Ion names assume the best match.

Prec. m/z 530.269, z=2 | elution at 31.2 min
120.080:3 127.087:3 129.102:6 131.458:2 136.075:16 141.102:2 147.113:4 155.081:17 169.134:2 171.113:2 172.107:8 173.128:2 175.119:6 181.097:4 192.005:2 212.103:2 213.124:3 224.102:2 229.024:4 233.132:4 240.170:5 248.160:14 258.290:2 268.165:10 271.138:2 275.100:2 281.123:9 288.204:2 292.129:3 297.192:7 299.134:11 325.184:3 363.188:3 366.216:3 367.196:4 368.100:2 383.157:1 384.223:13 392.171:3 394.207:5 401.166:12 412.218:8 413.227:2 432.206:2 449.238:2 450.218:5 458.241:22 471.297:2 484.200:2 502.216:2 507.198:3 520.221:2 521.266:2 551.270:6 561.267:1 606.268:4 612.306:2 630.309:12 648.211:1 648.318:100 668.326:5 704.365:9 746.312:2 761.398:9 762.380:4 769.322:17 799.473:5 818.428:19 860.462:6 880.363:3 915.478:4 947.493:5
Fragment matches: y6 = 648.32 | y9++ = 458.24 | y8 = 818.43 | internal GP = 155.08 | y2 = 248.16 | a5 = 384.22 | internal PTSD = 401.17 | y6-H2O = 630.31 | b4 = 299.13 | internal PGL = 268.17 | b4-H2O = 281.12 | y7 = 761.40 | b5 = 412.22 | y5 = 551.27 | y1-H2O = 129.10 | y4 = 450.22 | b5-H2O = 394.21 | y1 = 147.11 | y9 = 915.48 | y3 = 363.19 | internal GPGL = 325.18 | internal GP-CO = 127.09 | b3-H2O = 224.10 | p-H2O++ = 521.27 | internal GPG = 212.10 | a4 = 271.14 | internal GL = 171.11 | internal PTSDT = 502.22 | y4-H2O = 432.21 | y9-H2O++ = 449.24
Plausible peptides:
1. SGPGLPTSDTK	0.99
Intensity explained: 66% | Protein's organism: Homo sapiens | Measured neutral mass: 1058.523 Da | Residues whose order the peaks leave open: S1-G2

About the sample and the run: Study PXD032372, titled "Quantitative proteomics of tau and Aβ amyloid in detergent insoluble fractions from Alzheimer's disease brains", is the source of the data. The sample analysed here came from Homo sapiens. Sample conditions: material: frontal cortex; clinical group: Alzheimer's disease. The proteins had been digested by trypsin. Instrument = Orbitrap Eclipse; fragmentation = HCD.